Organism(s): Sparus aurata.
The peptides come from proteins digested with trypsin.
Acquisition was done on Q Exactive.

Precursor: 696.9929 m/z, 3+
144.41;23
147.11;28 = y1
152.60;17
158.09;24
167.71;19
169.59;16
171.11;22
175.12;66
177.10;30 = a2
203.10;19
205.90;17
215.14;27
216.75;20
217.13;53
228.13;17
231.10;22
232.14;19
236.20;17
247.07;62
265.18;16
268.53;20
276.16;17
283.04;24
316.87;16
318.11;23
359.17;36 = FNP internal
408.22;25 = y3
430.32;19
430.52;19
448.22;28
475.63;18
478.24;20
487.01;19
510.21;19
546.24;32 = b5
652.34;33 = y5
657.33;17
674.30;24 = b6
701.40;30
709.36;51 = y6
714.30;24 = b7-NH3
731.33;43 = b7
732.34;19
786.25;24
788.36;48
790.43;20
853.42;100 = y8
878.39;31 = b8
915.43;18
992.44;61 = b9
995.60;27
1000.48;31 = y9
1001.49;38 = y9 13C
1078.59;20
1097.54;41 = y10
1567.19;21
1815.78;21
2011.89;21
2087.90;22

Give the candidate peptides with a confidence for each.
GFHGFQGFNPFGSGPFNFK
Conf.: 99%
Next best: none

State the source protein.
DnaJ homolog subfamily C member 3 (dnajc3a, A0A671UV41), residues 482 to 500.